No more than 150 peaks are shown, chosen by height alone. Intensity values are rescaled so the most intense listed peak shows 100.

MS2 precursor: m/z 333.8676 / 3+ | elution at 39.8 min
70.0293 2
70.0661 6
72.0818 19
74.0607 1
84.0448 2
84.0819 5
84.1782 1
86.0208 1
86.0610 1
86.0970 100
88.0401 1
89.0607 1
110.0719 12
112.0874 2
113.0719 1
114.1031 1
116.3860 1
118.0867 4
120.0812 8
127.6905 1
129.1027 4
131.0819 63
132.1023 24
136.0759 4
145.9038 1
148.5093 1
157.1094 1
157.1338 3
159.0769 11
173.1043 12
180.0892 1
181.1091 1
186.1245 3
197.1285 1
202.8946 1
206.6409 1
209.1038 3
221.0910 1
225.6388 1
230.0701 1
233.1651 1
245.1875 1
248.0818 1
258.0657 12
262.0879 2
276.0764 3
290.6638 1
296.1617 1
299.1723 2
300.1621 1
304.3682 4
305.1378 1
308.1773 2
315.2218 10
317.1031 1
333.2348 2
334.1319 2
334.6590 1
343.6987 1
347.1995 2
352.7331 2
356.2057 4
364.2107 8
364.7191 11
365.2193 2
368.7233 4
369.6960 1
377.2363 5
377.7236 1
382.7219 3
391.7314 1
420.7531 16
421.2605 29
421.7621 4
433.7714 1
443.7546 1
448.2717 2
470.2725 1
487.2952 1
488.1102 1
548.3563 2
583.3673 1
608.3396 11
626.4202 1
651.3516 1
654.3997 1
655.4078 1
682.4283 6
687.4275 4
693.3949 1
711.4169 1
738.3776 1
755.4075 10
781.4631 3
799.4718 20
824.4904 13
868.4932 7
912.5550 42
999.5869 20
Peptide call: SAHRRFLL
Certainty: 0.99
Calculated mass: 998.5774 Da; Matched intensity: 62%; Bonds covered: 7 of 7; Precursor neutral mass: 998.581 Da; Residues the ladder does not order: none
Ion assignments: 86.10 imm. L/I; 131.08 a2; 912.56 y7; 421.26 y6(2+); 132.10 y1; 999.59 parent; 824.49 y6-NH3; 110.07 imm. H; 608.34 b5; 159.08 b2; 755.41 b6; 120.08 imm. F; 868.49 b7; 421.76 y6(2+) isotope; 687.43 y5-NH3; 209.10 AH internal; 112.09 imm. R-NH3; 548.36 y4; 448.27 y7-NH3(2+); 352.73 y5(2+); 245.19 y2; 369.70 b6-NH3(2+); 738.38 b6-NH3; 296.16 b5-NH3(2+); 181.11 AH-CO internal

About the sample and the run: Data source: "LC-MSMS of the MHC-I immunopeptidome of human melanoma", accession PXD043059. The sample was taken from Homo sapiens. Sample details: extract: MHC class I immunoprecipitated peptides. These are peptides measured without any protease digest. The mass spectrometer was orbitrap.